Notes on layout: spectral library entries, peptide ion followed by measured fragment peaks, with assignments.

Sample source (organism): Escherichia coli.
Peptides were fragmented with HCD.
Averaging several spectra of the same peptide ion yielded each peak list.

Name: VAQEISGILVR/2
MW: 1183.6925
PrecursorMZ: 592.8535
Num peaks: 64
101.071 33 immonium Q
110.072 11
120.081 36
129.102 25
130.087 15
136.076 17
143.118 20 a2
145.097 36
147.113 17
153.066 22
155.081 11
157.134 99
159.092 35
171.113 30 b2
173.092 37
175.119 25 y1
185.129 100
189.123 21
200.103 15
226.119 11
233.166 8
241.155 10
242.151 8
258.109 15
266.150 9
268.166 30
272.161 11
286.177 31
290.171 16
299.171 20 b3
311.208 18
316.129 11
329.146 10 int. AQE
339.203 26
387.272 14 y3
396.682 14
405.195 16
419.230 11
428.214 17 b4
452.251 9
476.251 41
482.232 21
494.260 15
498.795 40 y9-H2O(2+)
517.751 21
552.772 10
557.378 28 y5
574.293 15
587.281 10
605.292 54
623.304 12
644.409 90 y6
695.359 21
757.493 52 y7
791.372 95
809.384 13
862.410 32
880.422 11
886.537 62 y8
963.459 36
981.466 17
997.563 10 y9-NH3
1014.594 16 y9
1034.496 14
Confidence: high

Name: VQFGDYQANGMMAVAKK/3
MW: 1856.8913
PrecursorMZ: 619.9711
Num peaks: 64
129.103 66 y1-H2O
130.087 14 y1-NH3
136.077 68 immonium Y
147.114 25 y1
173.130 70
175.120 25
177.104 19 int. FG-CO
181.098 9
185.167 11
186.089 10 int. AN
194.083 19
200.141 37 a2
201.125 23
205.099 11 int. FG
211.109 51 b2-NH3
221.130 8
228.136 100 b2
231.115 10
251.104 11
275.210 19 y2
292.132 22 int. YQ
320.126 44 int. FGD
330.169 9
346.248 41 y3
386.254 10
418.245 8
431.159 17
445.317 19 y4
449.239 18
455.195 21
483.191 9 int. FGDY
505.796 10
516.353 22 y5
547.251 12 b5
548.328 11
558.812 11
562.324 18
565.799 7
566.302 11
594.222 11
615.354 8
647.398 33 y6
650.876 17
656.335 15 y12(2+)
658.276 7
708.388 23
725.391 23
742.362 18 y14(2+)
778.439 12 y7
807.378 13 y15-NH3(2+)
807.890 7 y15-NH3(2+) iso1
815.895 37 y15(2+)
835.459 43 y8
871.411 11 y16-NH3(2+)
911.469 22
932.477 9 y9-NH3
949.503 53 y9
1003.517 16 y10-NH3
1020.540 74 y10
1022.514 12
1033.497 11
1040.510 38
1131.570 16 y11-NH3
1148.598 20 y11
Confidence: high

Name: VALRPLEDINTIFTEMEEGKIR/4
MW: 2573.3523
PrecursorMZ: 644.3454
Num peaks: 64
185.094 8
185.130 8 int. AL
185.167 8
187.145 18 int. TI-CO
197.130 9 int. TI-H2O
198.089 9 int. NT-H2O
200.141 15 y3-NH3(2+)
201.125 15
215.141 15 int. TI
216.099 13 int. NT
221.130 8
228.136 28 int. IN
247.110 17
311.174 9
341.184 17
341.225 10
385.248 8
387.275 14
389.242 8
440.303 9 b4
447.758 8 b8(2+)
471.227 14
473.322 18 y4
489.241 11
512.293 10
536.803 13
545.278 8
545.785 32
546.774 21 y9(2+)
547.812 31
575.349 13
602.367 19 y5
611.307 9 y10-H2O(2+)
613.333 50
620.310 42 y10(2+)
658.413 8
669.874 17
676.852 11 y11(2+)
704.389 26
713.393 30 y6-H2O
727.378 10 y12(2+)
731.410 28 y6
748.911 28
779.490 11 b7
784.399 10 y13(2+)
795.444 13
796.433 10
813.434 16
817.480 11
860.433 18
862.450 37 y7
894.510 100 b8
894.956 12
904.505 35
938.481 21
950.798 9
975.545 12
991.494 31 y8
1007.594 21 b9
1020.012 16
1072.594 14
1092.543 44 y9
1121.643 10 b10
1239.613 51 y10
Confidence: high

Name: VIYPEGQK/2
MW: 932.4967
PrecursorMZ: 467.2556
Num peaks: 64
101.072 6 immonium Q
104.053 3
110.072 25
112.087 3
119.050 3
120.081 4
129.066 5
129.103 38 y1-H2O
130.087 11 y1-NH3
136.076 78 immonium Y
147.113 19 y1
158.093 3 int. GQ-CO
159.113 15
173.129 10
175.119 14
179.049 7
185.165 100 a2
186.088 6 int. GQ
199.108 3 int. PE-CO
201.124 3
209.103 6
212.103 3
213.160 36 b2
226.119 3
227.103 7 int. PE
233.129 5 int. YP-CO
236.070 5
240.098 3
240.135 3
249.160 5
257.161 3 y2-H2O
258.145 5 y2-NH3
261.124 5 int. YP
275.172 3 y2
279.648 13 y5(2+)
284.124 4 int. PEG
284.172 8
285.135 3
297.156 3
301.151 4
315.166 3 y3-NH3
332.193 27 y3
361.180 5 y6(2+)
384.188 3
390.167 3 int. YPE
412.183 11 int. PEGQ
430.194 4
438.259 36
443.226 4 y4-H2O
461.236 9 y4
464.215 4
540.279 5 y5-H2O
541.263 3 y5-NH3
558.289 73 y5
575.246 6
577.313 3
593.257 5
598.274 3
678.361 4
703.341 10 y6-H2O
704.334 4 y6-H2O iso1
721.352 68 y6
732.389 4
834.435 7 y7
Confidence: high